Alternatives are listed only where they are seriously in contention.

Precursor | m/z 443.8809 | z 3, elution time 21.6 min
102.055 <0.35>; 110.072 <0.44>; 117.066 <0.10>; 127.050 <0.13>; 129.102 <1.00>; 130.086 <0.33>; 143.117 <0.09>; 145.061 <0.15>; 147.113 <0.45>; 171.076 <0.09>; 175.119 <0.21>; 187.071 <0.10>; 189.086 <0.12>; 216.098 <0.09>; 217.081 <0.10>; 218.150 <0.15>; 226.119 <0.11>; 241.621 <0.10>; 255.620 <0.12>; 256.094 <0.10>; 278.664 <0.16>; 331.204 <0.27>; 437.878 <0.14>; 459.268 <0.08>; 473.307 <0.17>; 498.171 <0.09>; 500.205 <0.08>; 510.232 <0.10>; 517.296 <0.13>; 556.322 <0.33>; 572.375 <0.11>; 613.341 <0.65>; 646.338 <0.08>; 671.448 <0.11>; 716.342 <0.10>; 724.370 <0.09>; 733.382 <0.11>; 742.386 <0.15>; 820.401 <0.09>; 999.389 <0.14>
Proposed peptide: KS[+27.9949]EHSSEGELAK
Certainty: about even, 45%
Other contenders: [+27.9949]-KSEHSSEGELAK (less likely, 35%); K[+27.9949]SEHSSEGELAK (less likely, 5%)
Same sequence; the site is what is uncertain.
From protein: Basigin (Bsg, P18572)
Residues: 228-239
Organism: Mus musculus
Neutral mass: 1328.621 Da
Identified fragments (best match):
* 102.055 = imm E
* 110.072 = imm H
* 129.102 = y1-H2O
* 130.086 = y1-NH3
* 147.113 = y1
* 218.150 = y2
* 226.119 = b2-H2O
* 255.620 = b4++
* 437.878 = prec-H2O+++
* 500.205 = b9++
* 510.232 = b4
* 517.296 = y5
* 646.338 = y6
* 716.342 = y7-NH3
* 733.382 = y7
* 820.401 = y8
* 999.389 = b9

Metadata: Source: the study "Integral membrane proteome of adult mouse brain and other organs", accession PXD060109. Source organism: Mus musculus. Conditions of this sample: genotype: wild type; material: intestine; extract: integral membrane fraction (carbonate-extracted); time: adult. Digestion: trypsin.